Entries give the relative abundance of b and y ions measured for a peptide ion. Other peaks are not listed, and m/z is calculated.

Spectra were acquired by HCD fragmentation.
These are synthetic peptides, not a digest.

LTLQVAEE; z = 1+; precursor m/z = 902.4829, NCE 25
{555.350, 100%} b5; {755.430, 74%} b7; {626.387, 72%} b6; {456.282, 58%} b4; {575.267, 20%} y5
{688.351, 14%} y6; {215.139, 12%} b2; {447.209, 11%} y4; {277.103, 9%} y2; {148.060, 8%} y1

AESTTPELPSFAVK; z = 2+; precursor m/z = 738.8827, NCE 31
{987.551, 100%} y9; {648.372, 46%} y6; {201.087, 23%} b2; {494.279, 22%} y9^2; {761.456, 15%} y7
{1088.599, 12%} y10; {288.119, 8%} b3; {890.498, 6%} y8; {147.113, 5%} y1; {1276.678, 5%} y12
{544.803, 4%} y10^2; {1189.646, 4%} y11; {246.181, 3%} y2; {317.218, 3%} y3; {464.287, 3%} y4
{490.214, 2%} b5; {551.319, 2%} y5; {1160.547, 1%} b11

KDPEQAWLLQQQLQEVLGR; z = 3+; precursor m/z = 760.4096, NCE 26
{968.484, 100%} b8; {701.394, 99%} y6; {814.478, 95%} y7; {942.537, 71%} y8; {1081.568, 69%} b9
{232.140, 66%} y2; {1070.595, 66%} y9; {855.400, 54%} b7; {573.336, 50%} y5; {345.224, 40%} y3
{1209.626, 33%} b10; {733.375, 32%} b12^2; {669.320, 31%} b6; {1198.654, 31%} y10; {444.293, 28%} y4
{789.917, 17%} b13^2; {484.745, 15%} b8^2; {541.287, 15%} b9^2; {428.203, 14%} b7^2; {598.283, 14%} b5
{599.831, 14%} y10^2; {918.468, 14%} b15^2; {1311.738, 14%} y11; {1337.685, 14%} b11; {605.317, 11%} b10^2
{656.373, 11%} y11^2; {175.119, 9%} y1; {244.129, 9%} b2; {470.225, 9%} b4; {712.915, 9%} y12^2
{968.002, 9%} b16^2; {351.201, 8%} y6^2; {535.801, 8%} y9^2; {853.947, 8%} b14^2; {471.772, 7%} y8^2
{1018.550, 7%} y17^2; {1024.544, 7%} b17^2; {407.743, 6%} y7^2; {805.954, 6%} y13^2; {841.473, 5%} y14^2
{1424.822, 5%} y12; {1465.743, 4%} b12; {1578.828, 4%} b13

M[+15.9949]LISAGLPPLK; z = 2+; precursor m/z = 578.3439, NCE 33
{454.302, 100%} y4; {782.477, 50%} y8; {374.211, 31%} b3; {261.127, 29%} b2; {895.561, 29%} y9
{695.445, 11%} y7; {624.408, 10%} y6; {357.250, 9%} y3; {147.113, 4%} y1; {1008.645, 4%} y10
{567.386, 2%} y5; {589.301, 2%} b6; {461.243, 1%} b4

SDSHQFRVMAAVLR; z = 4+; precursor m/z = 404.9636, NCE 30
{288.203, 100%} y2; {479.230, 68%} b8^2; {595.845, 67%} y10^2; {175.119, 63%} y1; {387.271, 62%} y3
{429.696, 48%} b7^2; {443.252, 45%} y11^3; {580.269, 45%} b10^2; {544.751, 43%} b9^2; {531.816, 35%} y9^2
{458.309, 27%} y4; {529.346, 19%} y5; {510.605, 14%} y13^3; {472.263, 13%} y12^3; {615.788, 13%} b11^2
{664.374, 13%} y11^2; {203.066, 10%} b2; {660.386, 10%} y6; {555.216, 4%} b5; {957.454, 4%} b8
{194.139, 3%} y3^2